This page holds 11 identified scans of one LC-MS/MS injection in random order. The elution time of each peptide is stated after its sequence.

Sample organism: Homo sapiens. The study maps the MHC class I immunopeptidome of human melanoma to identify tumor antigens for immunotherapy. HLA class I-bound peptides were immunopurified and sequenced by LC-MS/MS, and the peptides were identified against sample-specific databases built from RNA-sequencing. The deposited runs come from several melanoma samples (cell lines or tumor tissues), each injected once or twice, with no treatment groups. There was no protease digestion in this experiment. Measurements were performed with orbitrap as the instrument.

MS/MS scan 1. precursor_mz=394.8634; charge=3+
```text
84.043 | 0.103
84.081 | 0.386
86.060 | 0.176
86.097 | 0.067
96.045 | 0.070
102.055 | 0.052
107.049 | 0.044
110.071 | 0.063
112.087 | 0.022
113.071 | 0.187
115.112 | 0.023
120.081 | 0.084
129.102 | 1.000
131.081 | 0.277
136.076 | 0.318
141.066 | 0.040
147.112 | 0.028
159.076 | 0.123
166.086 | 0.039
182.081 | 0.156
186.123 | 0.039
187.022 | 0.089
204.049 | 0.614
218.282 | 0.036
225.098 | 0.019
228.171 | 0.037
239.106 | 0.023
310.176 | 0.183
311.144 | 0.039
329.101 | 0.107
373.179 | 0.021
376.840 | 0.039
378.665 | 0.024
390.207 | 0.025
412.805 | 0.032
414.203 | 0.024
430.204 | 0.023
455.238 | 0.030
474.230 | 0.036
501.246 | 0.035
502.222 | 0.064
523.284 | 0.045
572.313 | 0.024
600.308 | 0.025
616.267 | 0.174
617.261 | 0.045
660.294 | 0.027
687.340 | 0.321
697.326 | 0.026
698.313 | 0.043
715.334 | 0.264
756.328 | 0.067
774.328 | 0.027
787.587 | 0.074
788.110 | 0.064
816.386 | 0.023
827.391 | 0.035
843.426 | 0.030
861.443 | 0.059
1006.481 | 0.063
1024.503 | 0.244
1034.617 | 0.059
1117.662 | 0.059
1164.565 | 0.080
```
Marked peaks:
182.081	y1
310.176	y2
523.284	y4
455.238	y7++
1024.503	y8
159.076	b2
430.204	b4
660.294	b6
774.328	b7
501.246	b9++
1006.481	y8-H2O
141.066	b2-H2O
756.328	b7-H2O
378.665	b7-H2O++
131.081	a2
373.179	internal-TDR
474.230	internal-TDRT
502.222	internal-DRTE
84.043	imm E-H2O
84.081	imm K-NH3
102.055	imm E
112.087	imm R-NH3
136.076	imm Y
Best match: GTDRTENVKY (very strong)
RT: 28.7 min

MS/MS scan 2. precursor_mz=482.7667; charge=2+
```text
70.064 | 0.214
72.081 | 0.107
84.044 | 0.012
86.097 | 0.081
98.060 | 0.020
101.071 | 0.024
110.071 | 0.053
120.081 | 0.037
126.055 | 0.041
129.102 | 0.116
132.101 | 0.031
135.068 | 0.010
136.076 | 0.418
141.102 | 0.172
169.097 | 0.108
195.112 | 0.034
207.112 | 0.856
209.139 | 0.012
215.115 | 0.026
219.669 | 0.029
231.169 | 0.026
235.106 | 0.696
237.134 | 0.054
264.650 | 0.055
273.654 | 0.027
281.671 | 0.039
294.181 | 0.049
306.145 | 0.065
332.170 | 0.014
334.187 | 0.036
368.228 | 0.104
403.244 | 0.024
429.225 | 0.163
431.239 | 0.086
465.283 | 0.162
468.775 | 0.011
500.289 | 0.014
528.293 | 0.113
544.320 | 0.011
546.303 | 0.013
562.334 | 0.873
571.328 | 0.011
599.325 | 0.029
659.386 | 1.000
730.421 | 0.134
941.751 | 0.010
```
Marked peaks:
132.101	y1
231.169	y2
368.228	y3
465.283	y4
562.334	y5
281.671	y5++
659.386	y6
730.421	y7
235.106	b2
306.145	b3
207.112	a2
141.102	internal-AP-CO
169.097	internal-AP
195.112	internal-PP
209.139	internal-HV-CO
237.134	internal-HV
332.170	internal-PPH
334.187	internal-PHV
429.225	internal-PPPH
431.239	internal-PPHV
528.293	internal-PPPHV
70.064	imm P
72.081	imm V
86.097	imm L/I
110.071	imm H
136.076	imm Y
Best match: AYAPPPHVI (very strong)
RT: 60.4 min

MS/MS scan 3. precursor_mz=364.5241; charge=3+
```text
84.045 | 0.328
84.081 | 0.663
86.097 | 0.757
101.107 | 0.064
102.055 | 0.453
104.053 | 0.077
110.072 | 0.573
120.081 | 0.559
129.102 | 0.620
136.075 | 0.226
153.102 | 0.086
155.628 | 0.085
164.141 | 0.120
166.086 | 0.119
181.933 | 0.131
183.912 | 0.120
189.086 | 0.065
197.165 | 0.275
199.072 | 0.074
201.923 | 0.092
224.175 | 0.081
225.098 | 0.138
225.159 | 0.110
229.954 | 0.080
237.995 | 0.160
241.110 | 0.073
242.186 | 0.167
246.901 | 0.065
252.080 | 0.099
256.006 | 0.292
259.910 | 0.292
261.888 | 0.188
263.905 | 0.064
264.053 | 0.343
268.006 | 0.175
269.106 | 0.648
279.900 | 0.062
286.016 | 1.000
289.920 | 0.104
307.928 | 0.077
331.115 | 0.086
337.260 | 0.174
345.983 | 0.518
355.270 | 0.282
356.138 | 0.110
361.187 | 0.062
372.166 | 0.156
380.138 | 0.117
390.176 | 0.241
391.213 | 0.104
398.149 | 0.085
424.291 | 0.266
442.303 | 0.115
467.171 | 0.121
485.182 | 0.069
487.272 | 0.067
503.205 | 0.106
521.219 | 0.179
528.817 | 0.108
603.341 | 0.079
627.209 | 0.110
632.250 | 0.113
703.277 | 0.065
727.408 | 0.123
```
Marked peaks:
166.086	y1
390.176	y3
521.219	y4
242.186	b2
355.270	b3
442.303	b4
372.166	y3-H2O
503.205	y4-H2O
632.250	y5-H2O
224.175	b2-H2O
225.159	b2-NH3
337.260	b3-H2O
424.291	b4-H2O
101.107	a1
356.138	internal-MHS
380.138	internal-EMH-H2O
398.149	internal-EMH
485.182	internal-SEMH
84.045	imm E-H2O
84.081	imm K-NH3
86.097	imm L/I
102.055	imm E
104.053	imm M
110.072	imm H
120.081	imm F
Best match: KLISEMHSF (very strong)
RT: 58.0 min

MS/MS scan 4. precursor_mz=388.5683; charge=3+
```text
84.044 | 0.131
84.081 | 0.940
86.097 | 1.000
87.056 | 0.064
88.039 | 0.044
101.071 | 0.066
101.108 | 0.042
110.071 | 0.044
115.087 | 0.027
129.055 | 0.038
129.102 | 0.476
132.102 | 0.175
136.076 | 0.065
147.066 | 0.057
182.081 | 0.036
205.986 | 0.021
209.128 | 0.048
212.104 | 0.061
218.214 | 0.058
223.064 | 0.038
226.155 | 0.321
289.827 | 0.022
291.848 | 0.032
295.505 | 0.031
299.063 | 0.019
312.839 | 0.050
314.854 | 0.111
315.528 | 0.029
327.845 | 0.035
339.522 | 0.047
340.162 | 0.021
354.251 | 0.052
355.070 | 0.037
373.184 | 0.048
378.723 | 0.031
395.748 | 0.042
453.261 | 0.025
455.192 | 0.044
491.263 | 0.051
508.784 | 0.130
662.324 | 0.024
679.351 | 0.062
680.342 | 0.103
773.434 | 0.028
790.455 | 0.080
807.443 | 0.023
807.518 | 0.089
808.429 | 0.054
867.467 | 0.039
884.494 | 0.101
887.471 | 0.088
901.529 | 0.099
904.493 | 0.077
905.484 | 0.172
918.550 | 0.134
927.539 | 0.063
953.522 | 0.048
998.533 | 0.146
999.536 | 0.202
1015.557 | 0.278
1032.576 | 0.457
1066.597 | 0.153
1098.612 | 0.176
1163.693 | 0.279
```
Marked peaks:
132.102	y1
226.155	b2
354.251	b3
395.748	b7++
918.550	b8
209.128	b2-NH3
901.529	b8-NH3
1015.557	b9-NH3
101.108	a1
1163.693	prec
340.162	internal-PNQ
679.351	internal-PKPNQN
84.044	imm Q-NH3
84.081	imm K-NH3
86.097	imm L/I
87.056	imm N
101.071	imm Q
Best match: KPKPKPNQNL (very strong)
RT: 17.6 min

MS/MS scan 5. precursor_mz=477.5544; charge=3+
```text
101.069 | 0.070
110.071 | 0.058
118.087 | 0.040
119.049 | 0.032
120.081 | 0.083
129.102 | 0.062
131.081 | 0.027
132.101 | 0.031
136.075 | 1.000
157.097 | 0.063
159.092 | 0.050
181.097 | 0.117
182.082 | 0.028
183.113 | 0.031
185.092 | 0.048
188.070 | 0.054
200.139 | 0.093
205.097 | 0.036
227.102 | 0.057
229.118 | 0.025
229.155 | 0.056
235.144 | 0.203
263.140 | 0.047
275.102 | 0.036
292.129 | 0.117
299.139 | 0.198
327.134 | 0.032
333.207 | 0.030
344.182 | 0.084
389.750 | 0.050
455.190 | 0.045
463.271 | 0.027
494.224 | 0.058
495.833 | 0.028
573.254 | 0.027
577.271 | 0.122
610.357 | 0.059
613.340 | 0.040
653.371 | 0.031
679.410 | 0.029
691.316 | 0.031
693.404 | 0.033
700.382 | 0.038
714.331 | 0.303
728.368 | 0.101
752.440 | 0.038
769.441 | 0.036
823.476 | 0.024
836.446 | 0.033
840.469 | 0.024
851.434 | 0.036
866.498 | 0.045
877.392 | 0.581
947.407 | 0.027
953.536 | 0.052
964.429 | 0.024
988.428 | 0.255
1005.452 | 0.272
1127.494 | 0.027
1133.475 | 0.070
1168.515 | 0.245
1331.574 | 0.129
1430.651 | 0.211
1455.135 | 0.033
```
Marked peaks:
205.097	y1
577.271	y4
714.331	y5
877.392	y6
1005.452	y7
1168.515	y8
1331.574	y9
263.140	b2
988.428	y7-NH3
494.224	y7-H2O++
235.144	a2
1430.651	prec
292.129	internal-YQ
299.139	internal-YY-CO
327.134	internal-YY
455.190	internal-YYQ
101.069	imm Q
110.071	imm H
136.075	imm Y
159.092	imm W
Best match: VYYQYHRDTW (very strong)
RT: 53.1 min

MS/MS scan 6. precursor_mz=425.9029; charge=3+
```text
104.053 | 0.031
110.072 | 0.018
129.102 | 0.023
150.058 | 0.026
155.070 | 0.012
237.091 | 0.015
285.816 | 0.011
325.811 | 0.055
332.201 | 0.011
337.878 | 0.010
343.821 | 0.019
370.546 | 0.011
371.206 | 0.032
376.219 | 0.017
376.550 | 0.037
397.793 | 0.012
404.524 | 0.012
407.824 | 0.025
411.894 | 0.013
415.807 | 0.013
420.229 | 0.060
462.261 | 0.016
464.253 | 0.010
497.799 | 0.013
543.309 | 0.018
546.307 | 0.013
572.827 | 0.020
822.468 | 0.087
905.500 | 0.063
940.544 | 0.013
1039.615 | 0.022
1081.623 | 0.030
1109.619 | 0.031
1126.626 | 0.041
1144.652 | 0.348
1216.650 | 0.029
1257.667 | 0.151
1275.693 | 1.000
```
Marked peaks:
150.058	y1
237.091	y2
464.253	y4
905.500	y7
371.206	b3
940.544	b7
1039.615	b8
462.261	b7-NH3++
1109.619	b9-NH3
420.229	prec-NH3+++
1275.693	prec
104.053	imm M
Best match: RVDRERKVSM (very strong)
RT: 20.9 min

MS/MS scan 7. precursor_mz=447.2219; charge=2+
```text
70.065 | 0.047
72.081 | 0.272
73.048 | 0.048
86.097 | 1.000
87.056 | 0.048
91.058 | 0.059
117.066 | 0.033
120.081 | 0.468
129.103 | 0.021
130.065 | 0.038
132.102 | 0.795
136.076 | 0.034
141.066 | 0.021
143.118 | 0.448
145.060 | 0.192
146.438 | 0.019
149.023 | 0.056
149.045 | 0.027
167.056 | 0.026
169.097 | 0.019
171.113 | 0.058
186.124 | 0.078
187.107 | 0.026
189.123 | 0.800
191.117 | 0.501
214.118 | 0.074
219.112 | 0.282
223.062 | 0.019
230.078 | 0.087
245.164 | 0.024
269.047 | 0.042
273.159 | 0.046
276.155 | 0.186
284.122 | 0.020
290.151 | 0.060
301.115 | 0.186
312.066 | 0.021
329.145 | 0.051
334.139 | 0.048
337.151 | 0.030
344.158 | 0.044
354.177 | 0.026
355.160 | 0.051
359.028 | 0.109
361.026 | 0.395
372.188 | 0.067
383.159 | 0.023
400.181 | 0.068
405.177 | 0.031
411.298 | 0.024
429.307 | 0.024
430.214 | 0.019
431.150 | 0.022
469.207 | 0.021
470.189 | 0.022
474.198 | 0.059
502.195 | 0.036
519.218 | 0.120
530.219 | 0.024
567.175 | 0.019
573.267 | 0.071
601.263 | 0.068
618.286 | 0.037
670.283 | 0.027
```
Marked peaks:
132.102	y1
189.123	y2
276.155	y3
219.112	b2
290.151	b3
405.177	b4
519.218	b5
618.286	b6
171.113	y2-H2O
502.195	b5-NH3
601.263	b6-NH3
191.117	a2
117.066	internal-SG-CO
145.060	internal-SG
169.097	internal-VS-H2O
186.124	internal-NV-CO
187.107	internal-VS
214.118	internal-NV
230.078	internal-DN
301.115	internal-ADN
329.145	internal-DNV
334.139	internal-FAD
400.181	internal-ADNV
72.081	imm V
86.097	imm L/I
87.056	imm N
120.081	imm F
Best match: AFADNVSGL (very strong)
RT: 73.7 min

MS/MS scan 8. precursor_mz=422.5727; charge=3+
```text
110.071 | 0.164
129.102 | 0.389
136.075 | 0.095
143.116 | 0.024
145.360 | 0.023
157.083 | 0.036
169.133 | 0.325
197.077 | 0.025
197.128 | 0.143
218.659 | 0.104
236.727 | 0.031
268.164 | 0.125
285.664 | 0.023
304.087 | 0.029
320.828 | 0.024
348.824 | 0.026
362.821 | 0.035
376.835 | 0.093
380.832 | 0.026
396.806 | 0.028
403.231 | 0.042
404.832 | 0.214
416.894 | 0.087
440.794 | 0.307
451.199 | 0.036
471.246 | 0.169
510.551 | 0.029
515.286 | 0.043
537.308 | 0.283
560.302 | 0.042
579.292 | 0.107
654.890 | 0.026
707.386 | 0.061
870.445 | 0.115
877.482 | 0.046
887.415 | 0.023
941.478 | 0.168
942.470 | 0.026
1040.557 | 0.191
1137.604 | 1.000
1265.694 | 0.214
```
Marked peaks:
451.199	y3
579.292	y4
707.386	y5
870.445	y6
941.478	y7
471.246	y7++
1040.557	y8
1137.604	y9
877.482	y7-CH4SO
560.302	y9-H2O++
416.894	prec-NH3+++
1265.694	prec
169.133	internal-PV-CO
197.128	internal-PV
268.164	internal-PVA
136.075	imm Y
Best match: KPVAYKKREM[Oxidation] (very strong)
RT: 11.5 min

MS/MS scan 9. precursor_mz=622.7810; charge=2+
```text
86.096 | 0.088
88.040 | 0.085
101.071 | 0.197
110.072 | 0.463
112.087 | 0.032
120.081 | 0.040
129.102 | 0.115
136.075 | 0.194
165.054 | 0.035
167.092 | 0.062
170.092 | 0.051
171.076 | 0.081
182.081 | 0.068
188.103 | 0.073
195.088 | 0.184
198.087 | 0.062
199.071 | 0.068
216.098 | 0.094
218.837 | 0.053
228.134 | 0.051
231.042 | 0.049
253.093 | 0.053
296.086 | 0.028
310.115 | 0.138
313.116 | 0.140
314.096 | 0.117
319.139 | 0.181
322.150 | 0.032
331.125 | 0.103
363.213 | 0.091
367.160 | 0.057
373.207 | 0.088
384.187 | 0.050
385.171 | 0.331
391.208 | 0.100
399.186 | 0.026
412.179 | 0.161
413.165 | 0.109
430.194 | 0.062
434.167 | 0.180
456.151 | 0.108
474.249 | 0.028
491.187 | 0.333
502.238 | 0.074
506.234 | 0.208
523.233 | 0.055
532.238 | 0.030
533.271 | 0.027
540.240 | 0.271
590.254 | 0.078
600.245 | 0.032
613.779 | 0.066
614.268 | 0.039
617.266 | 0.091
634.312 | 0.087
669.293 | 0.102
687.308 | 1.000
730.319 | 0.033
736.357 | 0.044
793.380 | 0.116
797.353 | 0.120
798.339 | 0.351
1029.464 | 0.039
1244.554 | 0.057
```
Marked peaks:
182.081	y1
434.167	y3
491.187	y4
590.254	y5
687.308	y6
1029.464	y9
216.098	b2
331.125	b3
430.194	b4
532.238	b10++
669.293	y6-H2O
797.353	y7-H2O
798.339	y7-NH3
399.186	y7-H2O++
506.234	y9-H2O++
198.087	b2-H2O
199.071	b2-NH3
313.116	b3-H2O
314.096	b3-NH3
412.179	b4-H2O
413.165	b4-NH3
540.240	b5-H2O
736.357	b7-H2O
793.380	b8-H2O
523.233	b10-H2O++
101.071	a1
188.103	a2
613.779	prec-H2O++
614.268	prec-NH3++
1244.554	prec
167.092	internal-GH-CO
195.088	internal-GH
228.134	internal-VQ
253.093	internal-HD
310.115	internal-GHD
391.208	internal-PVGH
88.040	imm D
110.072	imm H
136.075	imm Y
Best match: QSDVQPVGHDY (very strong)
RT: 41.9 min

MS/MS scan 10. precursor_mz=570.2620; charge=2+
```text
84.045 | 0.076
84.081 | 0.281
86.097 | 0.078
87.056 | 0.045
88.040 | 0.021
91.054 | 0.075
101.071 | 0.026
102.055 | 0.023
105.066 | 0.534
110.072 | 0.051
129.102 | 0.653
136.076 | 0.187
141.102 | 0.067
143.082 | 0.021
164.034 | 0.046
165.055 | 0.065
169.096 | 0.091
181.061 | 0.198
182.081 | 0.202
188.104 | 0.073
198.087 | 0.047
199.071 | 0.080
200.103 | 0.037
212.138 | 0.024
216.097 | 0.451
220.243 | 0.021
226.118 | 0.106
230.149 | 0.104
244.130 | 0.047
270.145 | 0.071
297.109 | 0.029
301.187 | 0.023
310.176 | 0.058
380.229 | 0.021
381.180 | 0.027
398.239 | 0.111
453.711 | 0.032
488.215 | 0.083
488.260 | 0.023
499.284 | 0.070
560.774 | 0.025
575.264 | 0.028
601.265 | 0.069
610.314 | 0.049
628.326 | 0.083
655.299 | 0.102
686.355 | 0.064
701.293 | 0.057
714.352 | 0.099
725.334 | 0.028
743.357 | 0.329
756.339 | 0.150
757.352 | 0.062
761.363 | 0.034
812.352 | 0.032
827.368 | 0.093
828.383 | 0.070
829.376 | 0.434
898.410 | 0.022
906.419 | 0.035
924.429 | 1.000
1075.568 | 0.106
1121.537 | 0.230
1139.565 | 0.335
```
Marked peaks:
182.081	y1
297.109	y2
655.299	y5
756.339	y6
827.368	y7
924.429	y8
216.097	b2
906.419	y8-H2O
453.711	y8-H2O++
198.087	b2-H2O
199.071	b2-NH3
188.104	a2
270.145	internal-PAT
301.187	internal-ATK
398.239	internal-PATK
499.284	internal-PATKT
628.326	internal-PATKTE
84.045	imm E-H2O
84.081	imm K-NH3
88.040	imm D
101.071	imm Q
102.055	imm E
136.076	imm Y
Best match: SQPATKTEDY (very strong)
RT: 28.3 min

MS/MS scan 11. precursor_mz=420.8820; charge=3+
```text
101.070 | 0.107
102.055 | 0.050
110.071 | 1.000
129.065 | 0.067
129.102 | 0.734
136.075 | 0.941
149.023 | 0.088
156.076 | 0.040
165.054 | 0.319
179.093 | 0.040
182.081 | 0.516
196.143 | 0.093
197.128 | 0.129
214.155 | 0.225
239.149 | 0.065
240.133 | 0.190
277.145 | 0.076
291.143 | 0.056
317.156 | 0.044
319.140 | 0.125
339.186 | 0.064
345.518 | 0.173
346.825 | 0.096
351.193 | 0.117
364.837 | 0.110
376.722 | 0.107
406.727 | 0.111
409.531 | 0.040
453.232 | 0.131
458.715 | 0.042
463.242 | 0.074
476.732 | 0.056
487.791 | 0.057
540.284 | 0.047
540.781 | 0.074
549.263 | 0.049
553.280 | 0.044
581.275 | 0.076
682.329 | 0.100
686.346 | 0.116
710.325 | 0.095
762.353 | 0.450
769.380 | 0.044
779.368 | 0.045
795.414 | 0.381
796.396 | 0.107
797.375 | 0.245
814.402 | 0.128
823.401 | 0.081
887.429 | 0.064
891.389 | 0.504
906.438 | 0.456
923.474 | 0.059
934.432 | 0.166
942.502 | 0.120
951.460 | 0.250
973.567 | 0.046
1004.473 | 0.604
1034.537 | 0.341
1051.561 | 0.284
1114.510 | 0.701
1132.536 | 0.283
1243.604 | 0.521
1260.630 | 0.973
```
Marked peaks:
182.081	y1
319.140	y2
317.156	y5++
762.353	y6
891.389	y7
1004.473	y8
1132.536	y9
942.502	b8
540.284	b9++
239.149	b2-H2O
240.133	b2-NH3
463.242	b8-NH3++
1260.630	prec
101.070	imm Q
102.055	imm E
110.071	imm H
136.075	imm Y
Best match: KQIEERASHY (very strong)
RT: 21.9 min